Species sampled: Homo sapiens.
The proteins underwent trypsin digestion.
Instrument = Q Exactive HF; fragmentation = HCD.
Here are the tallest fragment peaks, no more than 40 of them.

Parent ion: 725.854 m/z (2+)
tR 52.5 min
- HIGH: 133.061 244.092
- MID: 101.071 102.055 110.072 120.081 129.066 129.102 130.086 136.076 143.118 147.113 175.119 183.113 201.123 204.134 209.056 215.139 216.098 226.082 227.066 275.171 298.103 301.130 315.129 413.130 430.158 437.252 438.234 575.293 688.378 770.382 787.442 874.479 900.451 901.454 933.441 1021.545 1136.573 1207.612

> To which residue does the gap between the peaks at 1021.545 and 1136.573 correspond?
For a gap of 115.028, the match is aspartate (D), with residue mass 115.027.

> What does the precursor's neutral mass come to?
Using (m/z − 1.00728) × 2, the mass is 1449.693 Da.

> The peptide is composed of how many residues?
The peptide is 13 residues long.

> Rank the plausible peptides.
DQADFSVLHYAGK (prob. 99%)

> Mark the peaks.
imm. Q 101.071, imm. H 110.072, imm. F 120.081, int AG 129.066, y1-H2O 129.102, y1-NH3 130.086, imm. Y 136.076, y1 147.113, y2 204.134, a2 216.098, b2-H2O 226.082, b2-NH3 227.066, b2 244.092, y3 275.171, b3-NH3 298.103, int HY 301.130, b3 315.129, b4-NH3 413.130, b4 430.158, int SVLH 437.252, y4 438.234, y5 575.293, y6 688.378, y7 787.442, y8 874.479, y9 1021.545, y10 1136.573, y11 1207.612